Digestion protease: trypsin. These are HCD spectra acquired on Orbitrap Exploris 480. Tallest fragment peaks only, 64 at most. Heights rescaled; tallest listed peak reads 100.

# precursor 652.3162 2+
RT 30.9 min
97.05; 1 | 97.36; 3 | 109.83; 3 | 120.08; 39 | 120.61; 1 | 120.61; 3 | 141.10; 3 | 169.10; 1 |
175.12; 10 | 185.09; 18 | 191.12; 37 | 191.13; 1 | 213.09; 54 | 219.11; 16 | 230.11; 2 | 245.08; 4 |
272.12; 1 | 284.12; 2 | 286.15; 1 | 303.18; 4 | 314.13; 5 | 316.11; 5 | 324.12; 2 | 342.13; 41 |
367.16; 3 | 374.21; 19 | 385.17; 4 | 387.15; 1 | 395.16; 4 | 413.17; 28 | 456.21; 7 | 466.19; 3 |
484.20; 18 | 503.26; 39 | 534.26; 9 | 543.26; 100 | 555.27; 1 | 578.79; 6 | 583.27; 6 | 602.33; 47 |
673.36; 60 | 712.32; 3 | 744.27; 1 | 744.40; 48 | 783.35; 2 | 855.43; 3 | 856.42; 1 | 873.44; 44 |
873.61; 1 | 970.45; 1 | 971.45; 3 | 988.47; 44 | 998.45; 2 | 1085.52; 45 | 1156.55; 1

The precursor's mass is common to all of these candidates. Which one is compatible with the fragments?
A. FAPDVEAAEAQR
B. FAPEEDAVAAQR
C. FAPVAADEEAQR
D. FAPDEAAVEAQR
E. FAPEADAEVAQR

FAPDEAAVEAQR, labeled D.

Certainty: confident
Identified fragments: 175.12 (y1) | 303.18 (y2) | 374.21 (y3) | 503.26 (y4) | 602.33 (y5) | 673.36 (y6) | 744.40 (y7) | 873.44 (y8) | 988.47 (y9) | 1085.52 (y10) | 543.26 (y10++) | 1156.55 (y11) | 578.79 (y11++) | 219.11 (b2) | 286.15 (y2-NH3) | 855.43 (y8-H2O) | 856.42 (y8-NH3) | 970.45 (y9-H2O) | 971.45 (y9-NH3) | 534.26 (y10-H2O++) | 191.12 (a2) | 141.10 (int(AP-CO)) | 169.10 (int(AP)) | 185.09 (int(PD-CO)) | 213.09 (int(PD)) | 245.08 (int(DE)) | 272.12 (int(EAA)) | 284.12 (int(APD)) | 316.11 (int(DEA)) | 324.12 (int(PDE-H2O)) | 342.13 (int(PDE)) | 387.15 (int(DEAA)) | 413.17 (int(APDE)) | 484.20 (int(PDEAA)) | 583.27 (int(PDEAAV)) | 120.08 (F immonium)